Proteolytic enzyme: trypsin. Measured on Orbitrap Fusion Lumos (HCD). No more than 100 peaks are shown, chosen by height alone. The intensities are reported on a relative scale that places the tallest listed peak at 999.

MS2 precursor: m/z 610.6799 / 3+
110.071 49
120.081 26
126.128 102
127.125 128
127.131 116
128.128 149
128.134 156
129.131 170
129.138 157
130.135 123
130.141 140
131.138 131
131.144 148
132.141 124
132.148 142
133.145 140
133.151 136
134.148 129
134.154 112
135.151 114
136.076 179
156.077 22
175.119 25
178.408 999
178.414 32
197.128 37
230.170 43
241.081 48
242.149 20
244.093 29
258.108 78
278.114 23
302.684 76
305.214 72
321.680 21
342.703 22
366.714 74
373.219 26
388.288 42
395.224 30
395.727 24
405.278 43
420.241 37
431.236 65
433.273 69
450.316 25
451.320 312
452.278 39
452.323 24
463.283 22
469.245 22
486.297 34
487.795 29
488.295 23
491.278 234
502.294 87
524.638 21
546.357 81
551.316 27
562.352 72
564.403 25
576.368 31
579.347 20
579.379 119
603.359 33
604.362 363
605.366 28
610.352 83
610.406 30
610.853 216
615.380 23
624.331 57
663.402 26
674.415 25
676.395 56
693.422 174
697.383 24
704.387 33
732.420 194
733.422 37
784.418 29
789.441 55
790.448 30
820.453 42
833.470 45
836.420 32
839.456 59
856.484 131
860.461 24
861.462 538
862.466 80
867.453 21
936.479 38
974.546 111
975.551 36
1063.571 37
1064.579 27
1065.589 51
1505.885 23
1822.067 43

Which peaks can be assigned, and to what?
y1	451.320
y2	579.379
y3	693.422
y4	856.484
b1	420.241
b2	491.278
b3	604.362
b4	732.420
b5	861.462
b6	974.546
y2-NH3	562.352
y3-NH3	676.395
y4-NH3	839.456
y9-NH3^2	697.383
a2	463.283
a3	576.368
a5	833.470
int. LQ	242.149
int. QE	258.108
int. YN	278.114
imm(Y)	136.076
tag ion	305.214
reporter ion	126.128
reporter ion	127.125
reporter ion	127.131
reporter ion	128.128
reporter ion	128.134
reporter ion	129.131
reporter ion	129.138
reporter ion	130.135
reporter ion	130.141
reporter ion	131.138
reporter ion	131.144
reporter ion	132.141
reporter ion	132.148
reporter ion	133.145
reporter ion	133.151
reporter ion	134.148
reporter ion	134.154
reporter ion	135.151
y1 iso1	452.323
b3 iso1	605.366
b4 iso1	733.422
b5 iso1	862.466
b6 iso1	975.551

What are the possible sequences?
(tmtpro)-DALQEIYNQK(tmtpro)
Assignment confidence: firm, 99%

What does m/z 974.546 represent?
m/z 974.546 is due to b6, that is, the first 6 residues (DALQEI), charge 1+.